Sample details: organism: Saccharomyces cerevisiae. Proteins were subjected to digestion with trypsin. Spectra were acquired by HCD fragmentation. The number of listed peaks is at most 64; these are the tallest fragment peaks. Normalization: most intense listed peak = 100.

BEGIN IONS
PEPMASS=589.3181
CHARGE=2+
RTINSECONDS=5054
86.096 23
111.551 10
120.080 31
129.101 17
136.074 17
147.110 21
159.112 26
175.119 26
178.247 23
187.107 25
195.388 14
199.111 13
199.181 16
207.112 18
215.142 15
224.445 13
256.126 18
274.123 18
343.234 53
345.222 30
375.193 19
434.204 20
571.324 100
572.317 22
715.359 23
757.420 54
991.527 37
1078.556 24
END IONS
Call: VSSFSVPMPVK - 0.99
Modified residues: none | Calculated mass: 1176.6213 Da | Bond coverage: 6 of 10 | Observed mass: 1176.622 Da | Residues the ladder does not order: S3-F4, S5-V6, P7-M8, P9-V10
Fragment matches:
147.110	y1
343.234	y3
571.324	y5
757.420	y7
991.527	y9
1078.556	y10
187.107	b2
129.101	y1-H2O
256.126	b3-H2O
159.112	a2
120.080	immonium F